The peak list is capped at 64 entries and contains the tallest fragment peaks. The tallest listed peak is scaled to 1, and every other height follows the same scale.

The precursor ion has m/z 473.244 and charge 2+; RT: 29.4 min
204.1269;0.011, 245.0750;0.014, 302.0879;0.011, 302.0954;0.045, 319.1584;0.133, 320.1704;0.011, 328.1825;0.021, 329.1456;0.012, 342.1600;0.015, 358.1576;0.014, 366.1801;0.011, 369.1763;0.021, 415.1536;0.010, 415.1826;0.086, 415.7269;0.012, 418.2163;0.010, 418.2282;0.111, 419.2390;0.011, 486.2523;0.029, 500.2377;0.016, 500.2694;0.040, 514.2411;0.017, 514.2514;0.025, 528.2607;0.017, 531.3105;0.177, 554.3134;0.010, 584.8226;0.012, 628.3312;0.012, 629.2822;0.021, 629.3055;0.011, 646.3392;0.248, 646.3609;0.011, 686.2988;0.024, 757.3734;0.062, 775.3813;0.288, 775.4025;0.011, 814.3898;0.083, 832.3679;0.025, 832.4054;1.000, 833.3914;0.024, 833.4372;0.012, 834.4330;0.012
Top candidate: LGEDLVDGK
ID confidence: very strong, 99%
Other contenders: none in contention
Theoretical neutral mass: 944.4815 Da; Bond coverage: 6 of 8; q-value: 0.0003; Source protein: Potassium-transporting ATPase ATP-binding subunit (NEF87_001576, A0ABY6HPD0); Position in protein: 397-405; Protein's organism: Candidatus Lokiarchaeum; Observed mass: 944.473 Da; Residues whose order the peaks leave open: D7-K9
What each peak is:
int(ED) 245.0750
int(GED) 302.0954
y(3) 319.1584
int(EDL) 358.1576
b(4) 415.1826
y(4) 418.2282
a(5) 500.2694
b(5) 528.2607
y(5) 531.3105
y(6)-H2O 628.3312
y(6)-NH3 629.3055
y(6) 646.3392
y(7)-H2O 757.3734
y(7) 775.3813
y(8)-H2O 814.3898
y(8) 832.4054

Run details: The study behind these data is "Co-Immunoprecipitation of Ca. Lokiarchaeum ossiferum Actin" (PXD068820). The biological source of the sample is Candidatus Lokiarchaeum ossiferum. Cleavage enzyme: trypsin. MS used: timsTOF HT.